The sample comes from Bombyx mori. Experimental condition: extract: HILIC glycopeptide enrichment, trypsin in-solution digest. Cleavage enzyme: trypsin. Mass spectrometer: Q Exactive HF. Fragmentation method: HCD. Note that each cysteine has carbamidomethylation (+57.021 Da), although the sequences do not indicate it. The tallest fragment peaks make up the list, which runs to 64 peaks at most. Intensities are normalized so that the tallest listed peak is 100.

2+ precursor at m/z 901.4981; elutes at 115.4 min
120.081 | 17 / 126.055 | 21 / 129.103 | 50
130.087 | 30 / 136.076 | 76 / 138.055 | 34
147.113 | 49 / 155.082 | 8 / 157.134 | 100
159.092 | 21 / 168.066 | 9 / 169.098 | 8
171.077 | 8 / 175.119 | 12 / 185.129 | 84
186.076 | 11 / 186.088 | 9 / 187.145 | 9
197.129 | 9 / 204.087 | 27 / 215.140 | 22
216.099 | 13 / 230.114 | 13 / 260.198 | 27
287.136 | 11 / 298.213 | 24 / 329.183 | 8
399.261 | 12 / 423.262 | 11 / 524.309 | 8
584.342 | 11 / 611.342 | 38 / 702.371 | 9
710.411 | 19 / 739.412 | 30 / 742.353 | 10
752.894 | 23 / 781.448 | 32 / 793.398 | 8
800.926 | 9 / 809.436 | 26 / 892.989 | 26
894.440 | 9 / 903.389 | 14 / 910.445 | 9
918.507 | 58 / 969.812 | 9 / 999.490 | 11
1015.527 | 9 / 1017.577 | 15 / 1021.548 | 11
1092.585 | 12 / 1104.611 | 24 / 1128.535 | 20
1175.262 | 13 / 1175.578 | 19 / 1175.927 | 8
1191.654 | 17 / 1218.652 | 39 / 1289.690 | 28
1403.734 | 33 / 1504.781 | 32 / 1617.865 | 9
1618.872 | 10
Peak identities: a(2) (157.134), b(2) (185.129), imm. Y (136.076), y(8) (918.507), y(1)-H2O (129.103), y(1) (147.113), y(11) (1218.652), y(5) (611.342), y(13) (1403.734), y(7) (781.448), y(14) (1504.781), y(1)-NH3 (130.087), y(12) (1289.690), y(2) (260.198), parent-NH3(2+) (892.989), y(15)(2+) (809.436), b(3) (298.213), y(10) (1104.611), y(14)(2+) (752.894), int LT (215.140), y(6) (710.411), b(12) (1191.654), y(9) (1017.577), int TN (216.099), b(11) (1092.585), b(4) (399.261), b(6) (584.342), b(10) (1021.548), y(3) (423.262), int TNA (287.136), y(15) 13C (1618.872), int NA (186.088), int LT-H2O (197.129), y(15)-NH3(2+) (800.926), y(13)(2+) (702.371), y(15) (1617.865), int LT-CO (187.145), y(4) (524.309), int LTN (329.183)
Best hit: AILTNANSVHAVSTYLK, probability 99%
Modified residues: none | Elemental formula: C80H132N22O25 | Mass error: +4.6 ppm | Matched intensity: 74% | Species: Bombyx mori | Residues whose order the peaks leave open: A1-I2